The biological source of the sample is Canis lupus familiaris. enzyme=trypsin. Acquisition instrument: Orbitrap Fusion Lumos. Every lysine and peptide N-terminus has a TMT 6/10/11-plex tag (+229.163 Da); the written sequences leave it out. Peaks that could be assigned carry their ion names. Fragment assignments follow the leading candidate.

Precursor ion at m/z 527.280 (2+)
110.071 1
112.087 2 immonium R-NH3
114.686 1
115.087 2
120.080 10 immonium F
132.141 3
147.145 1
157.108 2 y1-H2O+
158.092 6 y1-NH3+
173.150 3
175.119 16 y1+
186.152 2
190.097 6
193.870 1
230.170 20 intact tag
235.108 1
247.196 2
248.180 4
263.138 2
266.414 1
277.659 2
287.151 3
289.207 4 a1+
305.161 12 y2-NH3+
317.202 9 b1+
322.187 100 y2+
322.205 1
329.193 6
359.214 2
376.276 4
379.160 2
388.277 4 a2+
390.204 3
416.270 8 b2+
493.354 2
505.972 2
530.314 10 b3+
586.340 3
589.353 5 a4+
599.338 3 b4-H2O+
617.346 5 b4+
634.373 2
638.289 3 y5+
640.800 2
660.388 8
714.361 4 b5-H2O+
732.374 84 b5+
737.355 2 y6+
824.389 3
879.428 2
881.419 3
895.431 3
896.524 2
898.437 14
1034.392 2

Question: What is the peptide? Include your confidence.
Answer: SVNSDFR, near certain, 99%

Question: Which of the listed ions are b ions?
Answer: b1, b2, b3, b4 and b5.

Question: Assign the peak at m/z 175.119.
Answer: You are looking at y1+ at m/z 175.119, which corresponds to the last residue (R), charge 1+.

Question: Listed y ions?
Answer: y1, y2, y5 and y6.

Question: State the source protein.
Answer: E3 SUMO-protein ligase RanBP2 (RANBP2, A0A8C0PI74), residues 1463 to 1469.